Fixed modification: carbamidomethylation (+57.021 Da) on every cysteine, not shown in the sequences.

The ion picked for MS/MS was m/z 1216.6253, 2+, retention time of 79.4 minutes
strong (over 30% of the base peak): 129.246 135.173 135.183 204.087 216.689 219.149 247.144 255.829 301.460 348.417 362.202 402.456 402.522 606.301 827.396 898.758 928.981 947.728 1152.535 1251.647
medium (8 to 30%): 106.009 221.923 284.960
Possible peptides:
- VFESLPHENKPLTLSSYQTNK (0.90)
Modifications: none; Molecular formula: C109H170N28O35; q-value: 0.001; Precursor neutral mass: 2431.236 Da
Labelled peaks: a2 = 219.15 | b2 = 247.14 | y3 = 362.20 | int(PHENK) = 606.30 | y7 = 827.40 | y16++ = 928.98 | y11 = 1251.65

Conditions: The sample was obtained from Sus scrofa domesticus. Proteins were proteolysed with trypsin. Acquired on Q Exactive HF with HCD.